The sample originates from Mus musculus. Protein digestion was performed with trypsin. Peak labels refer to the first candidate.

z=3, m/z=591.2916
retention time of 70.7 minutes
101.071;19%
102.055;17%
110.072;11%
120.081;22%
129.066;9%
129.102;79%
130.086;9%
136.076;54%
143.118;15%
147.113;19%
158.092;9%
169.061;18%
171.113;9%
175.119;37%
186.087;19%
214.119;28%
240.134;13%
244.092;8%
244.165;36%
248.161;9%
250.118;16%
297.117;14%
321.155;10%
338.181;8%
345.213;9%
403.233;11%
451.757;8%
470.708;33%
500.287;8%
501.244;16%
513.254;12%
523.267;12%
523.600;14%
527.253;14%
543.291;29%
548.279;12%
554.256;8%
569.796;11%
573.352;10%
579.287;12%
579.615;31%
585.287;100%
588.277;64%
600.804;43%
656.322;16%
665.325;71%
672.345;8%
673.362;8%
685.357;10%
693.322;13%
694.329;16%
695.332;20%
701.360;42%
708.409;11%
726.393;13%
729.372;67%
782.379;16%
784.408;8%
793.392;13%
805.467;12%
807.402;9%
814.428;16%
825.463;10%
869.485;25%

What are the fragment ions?
175.12 (y1), 338.18 (y2), 501.24 (y3), 588.28 (y4), 701.36 (y5), 543.29 (y8^2), 600.80 (y9^2), 665.33 (y10^2), 729.37 (y11^2), 548.28 (y13^3), 158.09 (y1-17), 321.16 (y2-17), 656.32 (y10-18^2), 169.06 (b2-18), 297.12 (b3-18), 554.26 (b5-18), 470.71 (b8-18^2), 527.25 (b9-18^2), 102.06 (a1), 585.29 (precursor-18^3), 186.09 (internal GQ), 101.07 (Imm-Q), 136.08 (Imm-Y)

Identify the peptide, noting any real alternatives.
* EGQKEDRDILSYYR	firm, 99%